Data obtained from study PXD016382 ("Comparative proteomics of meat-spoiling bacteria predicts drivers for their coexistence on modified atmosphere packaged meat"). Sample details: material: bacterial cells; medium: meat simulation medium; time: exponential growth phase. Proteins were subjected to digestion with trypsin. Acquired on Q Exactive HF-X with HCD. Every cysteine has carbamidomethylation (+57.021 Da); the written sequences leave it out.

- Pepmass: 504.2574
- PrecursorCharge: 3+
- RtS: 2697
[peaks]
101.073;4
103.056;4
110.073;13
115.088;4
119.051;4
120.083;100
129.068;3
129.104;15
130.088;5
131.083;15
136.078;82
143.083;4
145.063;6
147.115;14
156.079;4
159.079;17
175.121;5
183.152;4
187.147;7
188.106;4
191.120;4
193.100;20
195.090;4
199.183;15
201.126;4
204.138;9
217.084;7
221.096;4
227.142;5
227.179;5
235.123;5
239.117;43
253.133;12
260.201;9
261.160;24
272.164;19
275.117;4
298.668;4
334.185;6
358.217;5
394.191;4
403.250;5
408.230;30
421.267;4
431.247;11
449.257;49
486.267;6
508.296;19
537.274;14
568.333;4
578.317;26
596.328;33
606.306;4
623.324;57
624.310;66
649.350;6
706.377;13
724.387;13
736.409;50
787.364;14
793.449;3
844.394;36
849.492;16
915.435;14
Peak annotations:
147.115  y(1) +K
204.138  y(2) +G
261.160  y(3) +G
131.083  y(3)^2
408.230  y(4) +F
537.274  y(5) +E
624.310  y(6) +S
394.191  y(7)^2 +Y
844.394  y(8) +G
915.435  y(9) +A
239.117  b(2) +HT
449.257  b(4) +PI
596.328  b(5) +F
298.668  b(5)^2
334.185  b(6)^2 +A
724.387  b(7) +G
129.104  y(1)-18
130.088  y(1)-17
431.247  b(4)-18
578.317  b(5)-18
649.350  b(6)-18
706.377  b(7)-18
568.333  a(5)
101.073  internal-AG-28
129.068  internal-AG
193.100  internal-GY-28
217.084  internal-SE
221.096  internal-GY
358.217  internal-PIF
110.073  H immonium
120.083  F immonium
136.078  Y immonium
Candidate peptides:
#1 HTPIFAGYSEFGGK (99%)
Mods: none
Elemental formula: C71H99N17O20
Theoretical neutral mass: 1509.7252 Da
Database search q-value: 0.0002
Protein's organism: Brochothrix thermosphacta
Residues the ladder does not order: H1-T2, P3-I4
Probable second peptide in the scan: SAIIDVYAR, charge 2, m/z 504.29; its peaks: b(2) 159.079, y(1) 175.121, b(3) 272.164, y(4) 508.296, y(5) 623.324, y(6) 736.409, y(7) 849.492